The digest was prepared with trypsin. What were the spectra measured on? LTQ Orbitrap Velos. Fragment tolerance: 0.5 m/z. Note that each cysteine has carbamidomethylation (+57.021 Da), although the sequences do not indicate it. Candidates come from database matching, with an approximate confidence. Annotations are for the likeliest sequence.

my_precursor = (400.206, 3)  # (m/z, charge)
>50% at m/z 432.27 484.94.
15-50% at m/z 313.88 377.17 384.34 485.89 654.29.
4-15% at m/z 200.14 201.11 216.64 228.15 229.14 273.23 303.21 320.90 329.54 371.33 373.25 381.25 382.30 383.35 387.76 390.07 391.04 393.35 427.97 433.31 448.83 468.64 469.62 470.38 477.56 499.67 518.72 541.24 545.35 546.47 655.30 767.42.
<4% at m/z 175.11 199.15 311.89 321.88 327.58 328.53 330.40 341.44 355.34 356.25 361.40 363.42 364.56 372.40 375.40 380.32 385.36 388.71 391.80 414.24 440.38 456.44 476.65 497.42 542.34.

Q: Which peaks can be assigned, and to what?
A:
175.11: y1
273.23: y4++
303.21: y2
384.34: b6++
414.24: y3-H2O
432.27: y3
433.31: y3 isotope
448.83: b7++
541.24: b4
542.34: b4 isotope
545.35: y4
654.29: b5
655.30: b5 isotope
767.42: b6

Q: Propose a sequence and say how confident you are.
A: VYYDLLEQR
Confidence in the match: very high, 99%

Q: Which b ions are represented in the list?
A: b4, b5, b6 and b7.